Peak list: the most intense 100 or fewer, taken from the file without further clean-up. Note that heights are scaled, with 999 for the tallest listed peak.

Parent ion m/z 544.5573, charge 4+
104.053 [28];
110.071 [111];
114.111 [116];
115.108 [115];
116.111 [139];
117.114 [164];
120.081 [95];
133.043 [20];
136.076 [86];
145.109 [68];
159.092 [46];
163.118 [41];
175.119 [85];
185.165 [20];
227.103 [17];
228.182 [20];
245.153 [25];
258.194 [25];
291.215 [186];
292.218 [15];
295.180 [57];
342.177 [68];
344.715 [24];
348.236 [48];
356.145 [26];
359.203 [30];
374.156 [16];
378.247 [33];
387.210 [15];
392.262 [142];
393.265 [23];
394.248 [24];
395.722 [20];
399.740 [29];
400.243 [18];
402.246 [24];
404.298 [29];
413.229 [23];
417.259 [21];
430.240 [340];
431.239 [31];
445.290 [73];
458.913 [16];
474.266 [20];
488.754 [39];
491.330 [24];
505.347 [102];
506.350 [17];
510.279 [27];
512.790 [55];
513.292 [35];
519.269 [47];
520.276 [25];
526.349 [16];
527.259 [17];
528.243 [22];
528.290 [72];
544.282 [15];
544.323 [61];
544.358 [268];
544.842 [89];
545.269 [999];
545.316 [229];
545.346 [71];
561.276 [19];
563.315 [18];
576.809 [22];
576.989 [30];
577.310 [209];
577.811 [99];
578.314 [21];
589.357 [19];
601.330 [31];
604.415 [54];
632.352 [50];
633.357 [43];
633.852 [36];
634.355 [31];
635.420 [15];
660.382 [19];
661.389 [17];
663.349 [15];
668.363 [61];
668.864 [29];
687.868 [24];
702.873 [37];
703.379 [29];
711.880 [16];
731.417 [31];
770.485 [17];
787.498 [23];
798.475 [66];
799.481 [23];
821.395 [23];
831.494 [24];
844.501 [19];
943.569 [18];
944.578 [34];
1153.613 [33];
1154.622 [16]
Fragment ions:
- 291.215: y1
- 392.262: y2
- 505.347: y3
- 604.415: y4
- 798.475: b4
- 399.740: b4++
- 512.790: b6++
- 1153.613: b7
- 577.310: b7++
- 668.363: b9-H2O++
- 711.880: b10-H2O++
- 770.485: a4
- 356.145: int. PEE
- 104.053: imm M
- 120.081: imm F
- 136.076: imm Y
- 145.109: cleaved tag
- 114.111: tag reporter
- 115.108: tag reporter
- 116.111: tag reporter
- 117.114: tag reporter
- 292.218: y1 iso1
- 393.265: y2 iso1
- 400.243: b4++ iso1
- 506.350: y3 iso1
- 513.292: b6++ iso1
- 577.811: b7++ iso1
- 578.314: b7++ iso2
- 668.864: b9-H2O++ iso1
- 799.481: b4 iso1
- 1154.622: b7 iso1
Possible sequences: {"(+144.10)-K(+144.10)AFYPEEISSMVLTK(+144.10)": "99%"}
Chemical formula: C92[13C]9H163N20[15N]3O27S | Error: -1.0 ppm | Intensity explained: 35% | Backbone bonds with an ion: 7 of 14 | Residues whose order the peaks leave open: K1-Y4, P5-E6, I8-M11

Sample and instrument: The sample is from Mus musculus. Conditions of this sample: material: sperm; itraq mix: Cmtm4 knockout and wild type. The protease used was trypsin. Which instrument? Q Exactive.